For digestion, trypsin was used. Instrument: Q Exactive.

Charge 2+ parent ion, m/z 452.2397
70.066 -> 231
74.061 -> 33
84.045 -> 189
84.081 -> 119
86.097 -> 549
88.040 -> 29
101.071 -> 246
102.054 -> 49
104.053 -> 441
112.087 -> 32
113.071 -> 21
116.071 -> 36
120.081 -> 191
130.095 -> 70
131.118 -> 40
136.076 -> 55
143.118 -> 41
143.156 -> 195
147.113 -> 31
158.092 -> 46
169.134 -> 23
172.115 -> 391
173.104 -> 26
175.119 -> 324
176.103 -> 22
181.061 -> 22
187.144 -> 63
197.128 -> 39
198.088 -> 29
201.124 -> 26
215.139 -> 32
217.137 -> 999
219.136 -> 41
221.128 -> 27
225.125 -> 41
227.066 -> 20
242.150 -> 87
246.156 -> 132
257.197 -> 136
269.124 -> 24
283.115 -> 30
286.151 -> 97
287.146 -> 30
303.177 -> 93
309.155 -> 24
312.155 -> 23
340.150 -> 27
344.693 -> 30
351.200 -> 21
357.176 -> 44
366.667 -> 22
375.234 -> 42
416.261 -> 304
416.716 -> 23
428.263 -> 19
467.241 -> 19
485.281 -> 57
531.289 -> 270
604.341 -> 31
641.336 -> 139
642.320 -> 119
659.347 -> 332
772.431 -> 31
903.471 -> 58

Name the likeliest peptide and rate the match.
#1 MLQDIQR	almost certain

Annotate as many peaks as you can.
84.045,imm Q-17
86.097,imm L/I
88.040,imm D
101.071,imm Q
104.053,imm M
112.087,imm R-17
158.092,y1-17
175.119,y1
217.137,a2
242.150,internal LQ
286.151,y2-17
303.177,y2
357.176,internal LQD
416.261,y3
531.289,y4
641.336,y5-18
642.320,y5-17
659.347,y5
772.431,y6
903.471,prec